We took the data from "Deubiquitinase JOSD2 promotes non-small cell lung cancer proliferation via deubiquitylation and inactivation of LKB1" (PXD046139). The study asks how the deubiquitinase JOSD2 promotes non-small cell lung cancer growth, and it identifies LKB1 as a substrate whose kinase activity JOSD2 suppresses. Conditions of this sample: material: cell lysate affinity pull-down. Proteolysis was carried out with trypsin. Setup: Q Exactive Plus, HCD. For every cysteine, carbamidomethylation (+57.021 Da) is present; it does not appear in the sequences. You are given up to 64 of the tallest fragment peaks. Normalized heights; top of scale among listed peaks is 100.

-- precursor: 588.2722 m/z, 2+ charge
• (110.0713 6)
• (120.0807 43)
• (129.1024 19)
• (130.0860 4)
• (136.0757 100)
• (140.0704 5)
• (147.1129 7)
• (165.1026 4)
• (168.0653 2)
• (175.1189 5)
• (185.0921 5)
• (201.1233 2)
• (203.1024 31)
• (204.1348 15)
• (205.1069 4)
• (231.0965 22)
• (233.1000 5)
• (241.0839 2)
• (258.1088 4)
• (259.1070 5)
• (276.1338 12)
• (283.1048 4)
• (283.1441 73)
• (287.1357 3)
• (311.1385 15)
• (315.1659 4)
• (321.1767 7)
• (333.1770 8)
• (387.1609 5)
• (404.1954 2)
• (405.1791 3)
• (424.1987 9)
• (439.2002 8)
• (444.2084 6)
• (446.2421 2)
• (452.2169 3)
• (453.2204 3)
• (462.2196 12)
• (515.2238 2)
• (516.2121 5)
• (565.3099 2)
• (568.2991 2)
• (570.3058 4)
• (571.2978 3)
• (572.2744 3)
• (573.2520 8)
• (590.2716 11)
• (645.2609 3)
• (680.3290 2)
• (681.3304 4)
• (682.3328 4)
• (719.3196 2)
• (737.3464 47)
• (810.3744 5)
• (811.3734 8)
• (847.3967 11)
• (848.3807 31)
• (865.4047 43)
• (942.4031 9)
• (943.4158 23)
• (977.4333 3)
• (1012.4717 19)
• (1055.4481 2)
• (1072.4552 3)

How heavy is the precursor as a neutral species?
Multiplying (m/z − 1.00728) by 2 gives a neutral mass of 1174.530 Da.

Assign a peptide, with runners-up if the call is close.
{"YFQFQEEGK": 0.99}

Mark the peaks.
| m/z | ion |
|---|---|
| 120.0807 | imm F |
| 129.1024 | y1-H2O |
| 130.0860 | y1-NH3 |
| 136.0757 | imm Y |
| 147.1129 | y1 |
| 204.1348 | y2 |
| 258.1088 | internal QE |
| 276.1338 | internal FQ |
| 283.1441 | a2 |
| 311.1385 | b2 |
| 315.1659 | y3-H2O |
| 333.1770 | y3 |
| 404.1954 | internal QFQ |
| 405.1791 | internal FQE |
| 424.1987 | y7-H2O 2+ |
| 439.2002 | b3 |
| 444.2084 | y4-H2O |
| 462.2196 | y4 |
| 573.2520 | y5-NH3 |
| 737.3464 | y6 |
| 847.3967 | y7-H2O |
| 848.3807 | y7-NH3 |
| 865.4047 | y7 |
| 1012.4717 | y8 |

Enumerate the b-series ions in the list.
b2 and b3.